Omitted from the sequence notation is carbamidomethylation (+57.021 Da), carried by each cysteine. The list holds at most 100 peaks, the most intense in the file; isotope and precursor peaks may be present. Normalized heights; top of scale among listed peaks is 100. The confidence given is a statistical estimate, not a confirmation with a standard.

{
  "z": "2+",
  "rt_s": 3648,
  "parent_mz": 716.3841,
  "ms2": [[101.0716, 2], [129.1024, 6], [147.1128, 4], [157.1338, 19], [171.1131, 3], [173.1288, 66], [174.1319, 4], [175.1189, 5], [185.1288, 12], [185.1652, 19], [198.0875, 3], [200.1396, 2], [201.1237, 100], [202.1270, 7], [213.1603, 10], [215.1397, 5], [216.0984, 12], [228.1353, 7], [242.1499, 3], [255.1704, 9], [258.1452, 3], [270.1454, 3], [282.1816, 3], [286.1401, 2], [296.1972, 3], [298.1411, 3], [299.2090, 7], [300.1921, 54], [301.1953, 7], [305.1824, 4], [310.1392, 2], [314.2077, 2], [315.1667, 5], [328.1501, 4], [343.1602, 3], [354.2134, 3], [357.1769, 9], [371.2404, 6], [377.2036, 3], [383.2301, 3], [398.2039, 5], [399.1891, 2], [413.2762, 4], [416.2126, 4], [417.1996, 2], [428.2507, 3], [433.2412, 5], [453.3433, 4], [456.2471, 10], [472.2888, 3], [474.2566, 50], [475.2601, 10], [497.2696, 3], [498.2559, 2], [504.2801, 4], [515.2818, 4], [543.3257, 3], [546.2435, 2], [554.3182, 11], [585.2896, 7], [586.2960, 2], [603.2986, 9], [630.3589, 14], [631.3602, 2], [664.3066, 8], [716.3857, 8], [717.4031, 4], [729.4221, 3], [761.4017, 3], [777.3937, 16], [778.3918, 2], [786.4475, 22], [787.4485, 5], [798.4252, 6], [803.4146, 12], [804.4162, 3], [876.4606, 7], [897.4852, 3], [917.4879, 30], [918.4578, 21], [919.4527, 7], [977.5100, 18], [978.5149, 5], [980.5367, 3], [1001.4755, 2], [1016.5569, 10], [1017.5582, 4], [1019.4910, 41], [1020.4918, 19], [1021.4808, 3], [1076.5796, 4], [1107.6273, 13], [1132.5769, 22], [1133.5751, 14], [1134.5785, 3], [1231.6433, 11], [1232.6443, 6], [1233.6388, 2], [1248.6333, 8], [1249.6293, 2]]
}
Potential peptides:
- SLSQVMGVSATPVR 99%
Modified residues: none; Error: -1.0 ppm; Bond coverage: 10 of 13; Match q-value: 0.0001; Protein: Transcriptional regulator, GntR family (Pden_0470, A1AZ88); Protein positions: 64-77; Organism: Paracoccus denitrificans; Measured neutral mass: 1430.754 Da
Peak assignments:
- 101.0716: Q immonium
- 173.1288: a2
- 174.1319: a2+i
- 175.1189: y1
- 201.1237: b2
- 202.1270: b2+i
- 258.1452: int VSA
- 270.1454: b3-H2O
- 315.1667: int SQV
- 354.2134: y3-NH3
- 371.2404: y3
- 398.2039: b4-H2O
- 399.1891: b4-NH3
- 416.2126: b4
- 428.2507: int LSQV
- 472.2888: y4
- 497.2696: b5-H2O
- 498.2559: b5-NH3
- 515.2818: b5
- 543.3257: y5
- 630.3589: y6
- 631.3602: y6+i
- 716.3857: parent(2+)
- 729.4221: y7
- 786.4475: y8
- 787.4485: y8+i
- 917.4879: y9
- 1016.5569: y10
- 1017.5582: y10+i
- 1231.6433: y12
- 1232.6443: y12+i
- 1233.6388: y12+2i
Probably mixed in: ALGDVTVLCAGASAK [z=2] - y1 147.1128, b2 185.1288, b3 242.1499, y3 305.1824, b4 357.1769, y5 433.2412, b5 456.2471, y6 504.2801, y7 664.3066, y8 777.3937, y9 876.4606, y10 977.5100, y11 1076.5796, y13 1248.6333

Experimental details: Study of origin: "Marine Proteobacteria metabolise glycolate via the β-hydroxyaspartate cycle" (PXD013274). The sample was taken from Paracoccus denitrificans PD1222. Conditions of this sample: strain: PD1222; material: cells; time: mid-exponential phase; extract: SDS lysate, tryptic peptides (SP3). Cleaved with trypsin. The instrument used was Q Exactive.